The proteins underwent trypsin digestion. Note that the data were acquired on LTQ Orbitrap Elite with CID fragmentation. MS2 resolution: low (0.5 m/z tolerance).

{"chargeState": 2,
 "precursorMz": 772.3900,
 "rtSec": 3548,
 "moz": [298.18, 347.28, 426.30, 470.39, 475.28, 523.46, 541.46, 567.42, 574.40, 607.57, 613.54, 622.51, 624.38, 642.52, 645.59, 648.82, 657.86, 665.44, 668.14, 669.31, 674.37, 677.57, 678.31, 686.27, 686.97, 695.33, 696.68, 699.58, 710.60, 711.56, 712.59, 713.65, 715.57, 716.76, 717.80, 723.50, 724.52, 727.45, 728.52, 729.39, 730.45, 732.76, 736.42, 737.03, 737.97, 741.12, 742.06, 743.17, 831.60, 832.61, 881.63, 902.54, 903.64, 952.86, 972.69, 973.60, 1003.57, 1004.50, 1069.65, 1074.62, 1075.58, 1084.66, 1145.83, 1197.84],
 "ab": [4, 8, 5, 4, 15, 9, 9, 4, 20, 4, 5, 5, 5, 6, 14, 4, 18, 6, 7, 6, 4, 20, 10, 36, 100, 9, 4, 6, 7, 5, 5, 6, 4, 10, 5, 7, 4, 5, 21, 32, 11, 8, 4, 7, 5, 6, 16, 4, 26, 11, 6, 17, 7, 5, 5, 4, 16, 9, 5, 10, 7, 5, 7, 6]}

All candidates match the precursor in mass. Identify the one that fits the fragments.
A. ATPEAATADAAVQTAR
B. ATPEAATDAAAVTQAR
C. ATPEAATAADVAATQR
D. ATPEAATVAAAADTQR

A, i.e. ATPEAATADAAVQTAR.

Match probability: 99%
What each peak is: 347.28 is y3; 470.39 is b5; 475.28 is y4; 523.46 is b6-18; 541.46 is b6; 574.40 is y5; 624.38 is b7-18; 642.52 is b7; 645.59 is y6; 677.57 is y14-18^2; 686.27 is y14^2; 695.33 is b8-18; 737.03 is y15^2; 831.60 is y8; 832.61 is y8+i; 902.54 is y9; 903.64 is y9+i; 1003.57 is y10; 1004.50 is y10+i; 1069.65 is b12; 1074.62 is y11; 1075.58 is y11+i